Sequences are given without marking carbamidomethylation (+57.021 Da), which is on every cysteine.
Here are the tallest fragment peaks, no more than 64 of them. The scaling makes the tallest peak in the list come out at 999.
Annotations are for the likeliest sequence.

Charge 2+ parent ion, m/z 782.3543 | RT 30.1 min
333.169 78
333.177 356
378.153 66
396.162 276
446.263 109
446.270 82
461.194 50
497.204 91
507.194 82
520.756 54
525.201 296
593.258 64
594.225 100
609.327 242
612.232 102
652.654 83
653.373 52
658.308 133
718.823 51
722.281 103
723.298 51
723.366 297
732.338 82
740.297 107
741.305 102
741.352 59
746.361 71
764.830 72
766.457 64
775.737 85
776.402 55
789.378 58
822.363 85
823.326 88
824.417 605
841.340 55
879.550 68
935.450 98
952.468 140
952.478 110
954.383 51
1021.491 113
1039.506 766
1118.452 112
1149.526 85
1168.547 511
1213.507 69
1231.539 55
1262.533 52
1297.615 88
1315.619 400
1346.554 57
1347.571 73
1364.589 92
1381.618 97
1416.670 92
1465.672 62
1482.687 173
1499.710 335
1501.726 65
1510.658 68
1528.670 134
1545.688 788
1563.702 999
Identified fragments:
ion	m/z
parent	1563.70
y9	1039.51
y7	824.42
y10	1168.55
y11	1315.62
y3	333.18
y6	723.37
b4	525.20
b3	396.16
y5	609.33
y11++	658.31
y9-H2O	1021.49
b9	1118.45
y8	952.48
y4	446.26
b6	740.30
b6-H2O	722.28
b5	612.23
b6 iso1	741.31
b5-H2O	594.23
y8-NH3	935.45
y12	1416.67
a4	497.20
y11-H2O	1297.62
b7-H2O	823.33
b4-H2O	507.19
b10-H2O	1213.51
b3-H2O	378.15
b11	1346.55
b10	1231.54
b7	841.34
Possible identities:
* M[Oxidation]TFESQTNYLN[Deamidated]AK, probability 95%
Elemental formula: C67H102N16O25S
Monoisotopic mass: 1562.6923 Da
Share of listed intensity explained: 66%
Bonds covered: 11 of 12
Observed mass: 1562.694 Da

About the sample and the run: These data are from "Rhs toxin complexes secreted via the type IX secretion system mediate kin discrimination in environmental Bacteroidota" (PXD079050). Organism(s): Chryseobacterium nematophagum. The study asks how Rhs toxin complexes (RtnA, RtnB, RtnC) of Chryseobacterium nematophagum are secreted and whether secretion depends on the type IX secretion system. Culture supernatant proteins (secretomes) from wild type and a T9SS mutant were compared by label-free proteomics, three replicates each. Conditions of this sample: material: culture supernatant (secreted proteins); genotype: wild type; time: overnight culture; extract: TCA precipitation. Proteolysis was carried out with trypsin. The mass spectrometer was timsTOF HT.